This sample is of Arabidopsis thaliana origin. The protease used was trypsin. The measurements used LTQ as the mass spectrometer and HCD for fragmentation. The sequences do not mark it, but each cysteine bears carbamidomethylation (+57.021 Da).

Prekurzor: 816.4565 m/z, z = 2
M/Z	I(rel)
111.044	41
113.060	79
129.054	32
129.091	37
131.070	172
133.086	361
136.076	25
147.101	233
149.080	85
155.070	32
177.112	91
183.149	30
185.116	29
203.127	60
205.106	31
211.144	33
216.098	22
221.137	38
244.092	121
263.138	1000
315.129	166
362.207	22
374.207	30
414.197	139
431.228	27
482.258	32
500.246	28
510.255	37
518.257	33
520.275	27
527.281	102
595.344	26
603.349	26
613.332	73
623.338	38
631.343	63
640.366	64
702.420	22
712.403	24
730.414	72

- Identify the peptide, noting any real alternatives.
  - NEAVLLPIYGSLVPF	0.99

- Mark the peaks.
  {"136.076": "imm Y", "183.149": "internal LP-CO", "211.144": "internal LP", "216.098": "a2", "244.092": "b2", "263.138": "y2", "315.129": "b3", "362.207": "y3", "374.207": "internal PIY", "414.197": "b4", "431.228": "internal PIYG", "510.255": "b5-NH3", "518.257": "internal PIYGS", "527.281": "b5", "623.338": "b6-NH3", "631.343": "internal PIYGSL", "640.366": "b6"}

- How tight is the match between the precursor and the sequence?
  The mass error is +0.9 ppm, as the calculated m/z is 816.4558.

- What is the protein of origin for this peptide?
  FACT complex subunit SPT16 (SPT16, O82491), residues 561 to 575; the same sequence is also encoded elsewhere (other genes: 2).

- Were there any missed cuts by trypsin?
  It has none.